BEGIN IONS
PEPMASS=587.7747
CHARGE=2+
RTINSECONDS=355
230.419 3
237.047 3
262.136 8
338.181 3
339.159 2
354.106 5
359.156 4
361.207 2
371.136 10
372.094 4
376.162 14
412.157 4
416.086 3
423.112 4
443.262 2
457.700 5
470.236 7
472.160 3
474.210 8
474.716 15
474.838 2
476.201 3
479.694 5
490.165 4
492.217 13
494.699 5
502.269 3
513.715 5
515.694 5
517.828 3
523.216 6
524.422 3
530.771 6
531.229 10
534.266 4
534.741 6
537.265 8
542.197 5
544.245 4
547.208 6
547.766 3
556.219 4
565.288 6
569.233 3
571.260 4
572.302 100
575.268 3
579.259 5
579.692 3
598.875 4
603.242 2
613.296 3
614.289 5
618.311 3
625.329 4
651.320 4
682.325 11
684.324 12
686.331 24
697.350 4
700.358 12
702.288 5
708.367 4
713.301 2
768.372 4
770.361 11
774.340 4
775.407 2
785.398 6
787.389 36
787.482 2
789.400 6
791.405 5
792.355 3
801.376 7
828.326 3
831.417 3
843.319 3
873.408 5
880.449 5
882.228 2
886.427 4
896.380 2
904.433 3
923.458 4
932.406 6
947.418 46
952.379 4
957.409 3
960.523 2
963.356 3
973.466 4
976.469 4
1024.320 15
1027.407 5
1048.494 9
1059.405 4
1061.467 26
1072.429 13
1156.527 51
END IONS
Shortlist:
  INC(+57.02)SQPVNDK: near certain
Precursor mass error: -8.5 ppm | Intensity explained: 37% | Protein's organism: Periconia digitata | Peptide ends: one end was not made by the enzyme | Order not fixed by the main ion series: P6-N8, D9-K10
Peak assignments:
572.302 y5
947.418 y8
787.389 y7
1061.467 y9
700.358 y6
770.361 y7-NH3
531.229 y9++
371.136 b3-NH3
474.210 y8++
262.136 y2
579.259 parent-NH3++
490.165 int. NC(+57.02)SQ
359.156 y3-NH3
603.242 b5
896.380 b8-NH3

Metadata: Sample: Periconia digitata. Recorded for this sample: strain: Y3 (CNCM I-4278); material: mycelium. The proteins underwent trypsin digestion. Data were collected on timsTOF Pro.